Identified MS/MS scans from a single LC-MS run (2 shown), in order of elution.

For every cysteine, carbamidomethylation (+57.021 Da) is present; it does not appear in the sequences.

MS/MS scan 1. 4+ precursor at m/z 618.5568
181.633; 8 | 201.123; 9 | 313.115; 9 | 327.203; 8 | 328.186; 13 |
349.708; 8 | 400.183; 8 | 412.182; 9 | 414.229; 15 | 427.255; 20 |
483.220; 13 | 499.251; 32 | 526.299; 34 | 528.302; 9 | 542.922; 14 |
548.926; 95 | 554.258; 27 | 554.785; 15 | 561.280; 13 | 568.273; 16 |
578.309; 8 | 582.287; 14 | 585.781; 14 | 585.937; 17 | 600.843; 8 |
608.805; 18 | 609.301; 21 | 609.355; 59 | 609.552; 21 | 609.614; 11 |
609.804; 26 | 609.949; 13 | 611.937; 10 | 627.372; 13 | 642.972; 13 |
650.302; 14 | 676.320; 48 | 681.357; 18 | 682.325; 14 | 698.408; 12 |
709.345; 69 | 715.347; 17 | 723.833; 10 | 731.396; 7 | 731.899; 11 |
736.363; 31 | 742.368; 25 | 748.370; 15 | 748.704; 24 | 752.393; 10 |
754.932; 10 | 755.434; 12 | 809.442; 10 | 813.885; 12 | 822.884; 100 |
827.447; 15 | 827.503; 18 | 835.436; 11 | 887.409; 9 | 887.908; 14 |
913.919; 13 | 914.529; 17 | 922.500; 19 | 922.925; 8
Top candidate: N(deam)LVVTVAEPTFEATQQMMAHPR [fairly high]
Marked peaks: 201.12 [a2]; 328.19 [b3]; 427.26 [b4]; 528.30 [b5]; 548.93 [y14^3]; 585.78 [y10^2]; 609.36 [b6-H2O]; 627.37 [b6]; 650.30 [y11^2]; 682.33 [y18^3]; 698.41 [b7]; 715.35 [y19^3]; 723.83 [y12^2]; 748.37 [y20^3]; 748.70 [y20^3+i]; 809.44 [b8-H2O]; 813.89 [y14-H2O^2]; 822.88 [y14^2]; 827.45 [b8]; 887.41 [y15^2]; 887.91 [y15^2+i]; 913.92 [y16-H2O^2]; 922.93 [y16^2]

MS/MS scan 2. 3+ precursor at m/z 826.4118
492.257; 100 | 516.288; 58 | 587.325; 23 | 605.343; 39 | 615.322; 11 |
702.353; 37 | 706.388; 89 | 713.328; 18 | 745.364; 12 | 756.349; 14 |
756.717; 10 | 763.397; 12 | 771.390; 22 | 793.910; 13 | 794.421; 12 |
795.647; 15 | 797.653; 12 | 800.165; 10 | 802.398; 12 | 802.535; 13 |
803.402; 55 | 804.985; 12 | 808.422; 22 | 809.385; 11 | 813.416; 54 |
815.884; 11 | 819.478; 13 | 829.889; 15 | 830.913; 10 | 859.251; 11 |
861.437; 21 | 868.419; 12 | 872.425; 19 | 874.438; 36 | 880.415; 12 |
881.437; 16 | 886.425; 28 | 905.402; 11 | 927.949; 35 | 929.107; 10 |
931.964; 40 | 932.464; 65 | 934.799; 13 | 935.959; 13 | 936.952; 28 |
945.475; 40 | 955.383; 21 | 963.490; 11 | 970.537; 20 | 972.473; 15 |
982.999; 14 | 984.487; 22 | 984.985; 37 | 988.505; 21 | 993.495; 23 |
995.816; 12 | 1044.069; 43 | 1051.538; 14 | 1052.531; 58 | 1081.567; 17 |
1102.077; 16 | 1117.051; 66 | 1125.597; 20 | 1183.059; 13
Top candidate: LMEQITTSDELIDFLTLPGYR and a sodium ion in place of a proton (+21.982 Da), position not fixed by the fragments [fairly high]
Species: Salmonella enterica
Marked peaks: 492.26 [y4]; 587.33 [a5]; 605.34 [y5]; 615.32 [b5]; 706.39 [y6]; 819.48 [y7]; 830.91 [y14^2]; 872.43 [y15-H2O^2]; 881.44 [y15^2]; 886.43 [b8-H2O]; 931.96 [y16^2]; 932.46 [y16^2+i]; 988.51 [y17^2]; 1052.53 [y18^2]; 1081.57 [y9]; 1117.05 [y19^2]

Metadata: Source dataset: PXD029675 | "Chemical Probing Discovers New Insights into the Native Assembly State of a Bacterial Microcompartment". Species: Salmonella enterica subsp. enterica serovar Typhimurium str. LT2. Experimental condition: strain: LT2; treatment: DSSO cross-linker. Digested with trypsin. Recorded with CID fragmentation (instrument: Orbitrap Fusion Lumos).